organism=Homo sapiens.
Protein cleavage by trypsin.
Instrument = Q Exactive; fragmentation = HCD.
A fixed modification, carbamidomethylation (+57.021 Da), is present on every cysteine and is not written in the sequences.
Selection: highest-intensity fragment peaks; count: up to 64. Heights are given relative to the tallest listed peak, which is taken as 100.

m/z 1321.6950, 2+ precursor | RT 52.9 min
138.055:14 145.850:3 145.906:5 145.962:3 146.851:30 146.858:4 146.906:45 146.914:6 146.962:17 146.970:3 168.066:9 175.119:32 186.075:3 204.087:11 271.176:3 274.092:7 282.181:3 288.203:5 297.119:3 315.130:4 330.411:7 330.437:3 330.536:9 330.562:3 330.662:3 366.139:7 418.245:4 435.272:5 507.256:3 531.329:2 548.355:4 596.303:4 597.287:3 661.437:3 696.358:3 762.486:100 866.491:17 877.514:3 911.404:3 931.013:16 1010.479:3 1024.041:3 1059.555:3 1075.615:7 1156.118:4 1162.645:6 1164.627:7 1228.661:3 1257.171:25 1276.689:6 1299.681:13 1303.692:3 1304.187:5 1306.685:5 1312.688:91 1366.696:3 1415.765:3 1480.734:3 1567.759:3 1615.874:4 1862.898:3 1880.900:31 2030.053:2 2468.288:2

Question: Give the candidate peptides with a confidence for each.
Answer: EGQPLAGEEVSIRNSPTDTILFIR, probability 0.99

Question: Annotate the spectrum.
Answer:
m/z 175.119: y1
m/z 271.176: y2-NH3
m/z 282.181: internal-PLA
m/z 288.203: y2
m/z 297.119: b3-H2O
m/z 315.130: b3
m/z 418.245: y3-NH3
m/z 435.272: y3
m/z 507.256: b5-H2O
m/z 531.329: y4-NH3
m/z 548.355: y4
m/z 596.303: b6
m/z 597.287: internal-PLAGEE
m/z 661.437: y5
m/z 762.486: y6
m/z 866.491: y15++
m/z 877.514: y7
m/z 911.404: b9
m/z 931.013: y16++
m/z 1010.479: b10
m/z 1024.041: y18++
m/z 1059.555: y19++
m/z 1075.615: y9
m/z 1156.118: y21-NH3++
m/z 1162.645: y10
m/z 1164.627: y21++
m/z 1228.661: y22++
m/z 1257.171: y23++
m/z 1276.689: y11
m/z 1312.688: precursor-H2O++
m/z 1366.696: b13
m/z 1415.765: y12-NH3
m/z 1480.734: b14
m/z 1567.759: b15
m/z 1615.874: y14-NH3
m/z 1862.898: b18-H2O
m/z 1880.900: b18
m/z 2030.053: y18-NH3

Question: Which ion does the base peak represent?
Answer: At m/z 762.486: y6, corresponding to the last 6 residues (TILFIR), charge 1+.

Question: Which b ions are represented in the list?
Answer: b3, b6, b9, b10, b13, b14, b15 and b18.

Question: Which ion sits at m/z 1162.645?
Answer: m/z: 1162.645 | Ion: y10 | Description: the last 10 residues (SPTDTILFIR), charge 1+